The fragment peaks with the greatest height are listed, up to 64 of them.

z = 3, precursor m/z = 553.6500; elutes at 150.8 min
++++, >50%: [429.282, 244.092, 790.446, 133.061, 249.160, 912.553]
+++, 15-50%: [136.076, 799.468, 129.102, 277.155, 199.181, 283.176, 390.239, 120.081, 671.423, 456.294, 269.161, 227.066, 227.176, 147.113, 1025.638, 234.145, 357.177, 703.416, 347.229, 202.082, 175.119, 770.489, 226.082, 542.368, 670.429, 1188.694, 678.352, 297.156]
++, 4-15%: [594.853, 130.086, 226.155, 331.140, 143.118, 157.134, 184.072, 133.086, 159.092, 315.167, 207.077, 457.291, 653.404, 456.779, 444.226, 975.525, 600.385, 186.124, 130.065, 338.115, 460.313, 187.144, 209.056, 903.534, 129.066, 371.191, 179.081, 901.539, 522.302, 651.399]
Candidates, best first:
1) DQLIYLLEQLPGKK as its M+1 isotope, high
PTMs: none | Molecular formula: C77H128N18O22 | Monoisotopic mass: 1656.9451 Da | Explained intensity: 46% | Protein's organism: Homo sapiens | Neutral mass: 1657.928 Da (M+1 peak) | Order not shown by the fragments: D1-Q2, P11-K13
Peak assignments:
129.10,y(1)-18
130.09,y(1)-17
136.08,imm Y
147.11,y(1)
226.08,b(2)-18
227.07,b(2)-17
244.09,b(2)
283.18,internal PGK
357.18,b(3)
371.19,internal LEQ
390.24,internal LIY
429.28,y(4)
456.78,y(8)^2+
542.37,y(5)
594.85,y(10)^2+
651.40,y(11)^2+
653.40,y(6)-17
670.43,y(6)
799.47,y(7)
912.55,y(8)
1025.64,y(9)
1188.69,y(10)

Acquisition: The biological material was derived from Homo sapiens. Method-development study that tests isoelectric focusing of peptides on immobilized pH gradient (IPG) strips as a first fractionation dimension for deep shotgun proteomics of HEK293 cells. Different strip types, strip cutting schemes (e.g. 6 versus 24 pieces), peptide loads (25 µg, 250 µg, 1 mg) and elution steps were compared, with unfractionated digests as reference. Experimental condition: run type: fraction series; strain: HEK293; material: cells; dose: 250 µg peptide; fraction: 05. Enzyme: trypsin. Which fragmentation method? HCD.